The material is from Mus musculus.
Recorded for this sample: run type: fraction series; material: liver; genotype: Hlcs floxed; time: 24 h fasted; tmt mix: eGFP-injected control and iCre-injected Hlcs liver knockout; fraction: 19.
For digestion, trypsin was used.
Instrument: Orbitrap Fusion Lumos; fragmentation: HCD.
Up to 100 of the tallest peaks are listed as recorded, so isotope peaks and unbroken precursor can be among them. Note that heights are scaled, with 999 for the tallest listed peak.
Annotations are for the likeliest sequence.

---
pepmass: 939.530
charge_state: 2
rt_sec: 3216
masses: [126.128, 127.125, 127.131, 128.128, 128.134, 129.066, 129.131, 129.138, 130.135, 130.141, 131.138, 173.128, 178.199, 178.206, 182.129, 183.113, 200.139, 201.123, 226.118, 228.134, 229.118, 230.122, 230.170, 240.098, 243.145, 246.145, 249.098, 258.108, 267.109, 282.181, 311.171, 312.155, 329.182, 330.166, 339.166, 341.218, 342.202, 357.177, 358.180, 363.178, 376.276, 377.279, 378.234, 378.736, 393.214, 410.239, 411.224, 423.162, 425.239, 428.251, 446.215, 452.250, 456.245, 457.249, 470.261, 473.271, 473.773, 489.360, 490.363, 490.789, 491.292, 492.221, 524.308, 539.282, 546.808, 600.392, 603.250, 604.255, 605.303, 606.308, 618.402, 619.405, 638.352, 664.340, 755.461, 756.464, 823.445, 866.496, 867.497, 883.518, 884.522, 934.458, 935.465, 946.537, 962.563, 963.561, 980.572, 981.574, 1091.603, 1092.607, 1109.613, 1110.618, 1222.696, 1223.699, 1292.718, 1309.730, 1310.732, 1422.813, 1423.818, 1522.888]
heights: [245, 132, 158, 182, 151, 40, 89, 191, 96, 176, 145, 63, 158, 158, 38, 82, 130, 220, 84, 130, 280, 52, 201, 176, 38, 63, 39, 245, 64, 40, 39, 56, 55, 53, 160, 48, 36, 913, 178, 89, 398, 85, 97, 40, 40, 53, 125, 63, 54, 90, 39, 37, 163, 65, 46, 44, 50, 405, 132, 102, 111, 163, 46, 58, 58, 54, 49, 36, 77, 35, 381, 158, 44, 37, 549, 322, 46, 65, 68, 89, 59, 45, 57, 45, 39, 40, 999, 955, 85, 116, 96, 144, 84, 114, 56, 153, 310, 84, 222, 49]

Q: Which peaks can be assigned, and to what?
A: {"376.276": "y1 +K(+229.16)", "489.360": "y2 +L", "618.402": "y3 +E", "755.461": "y4 +H", "883.518": "y5 +Q", "980.572": "y6 +P", "1109.613": "y7 +E", "1222.696": "y8 +L", "1309.730": "y9 +S", "1422.813": "y10 +L", "229.118": "b2 +VE", "357.177": "b3 +Q", "456.245": "b4 +V", "600.392": "y3-H2O", "866.496": "y5-NH3", "962.563": "y6-H2O", "1091.603": "y7-H2O", "339.166": "b3-H2O", "638.352": "b6-H2O", "201.123": "a2", "329.182": "a3", "428.251": "a4", "200.139": "internal-QV-CO", "226.118": "internal-PQ", "228.134": "internal-QV", "240.098": "internal-EQ-H2O", "249.098": "internal-HE-H2O", "258.108": "internal-EQ", "267.109": "internal-HE", "312.155": "internal-SLE-H2O", "330.166": "internal-SLE", "341.218": "internal-QVL", "363.178": "internal-PQH", "470.261": "internal-EQVL", "492.221": "internal-EPQH", "605.303": "internal-PQHEL", "230.170": "intact tag", "126.128": "reporter", "127.125": "reporter", "127.131": "reporter", "128.128": "reporter", "128.134": "reporter", "129.131": "reporter", "129.138": "reporter", "130.135": "reporter", "130.141": "reporter", "131.138": "reporter", "230.122": "b2 iso1", "358.180": "b3 iso1", "377.279": "y1 iso1", "457.249": "b4 iso1", "490.363": "y2 iso1", "606.308": "internal-PQHEL iso1", "619.405": "y3 iso1", "756.464": "y4 iso1", "867.497": "y5-NH3 iso1", "884.522": "y5 iso1", "963.561": "y6-H2O iso1", "981.574": "y6 iso1", "1223.699": "y8 iso1"}

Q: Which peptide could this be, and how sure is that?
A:
1. VEQVLSLEPQHELK(+229.16)	0.99

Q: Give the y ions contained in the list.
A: y1, y2, y3, y4, y5, y6, y7, y8, y9 and y10.

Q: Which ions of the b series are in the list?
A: b2, b3 and b4.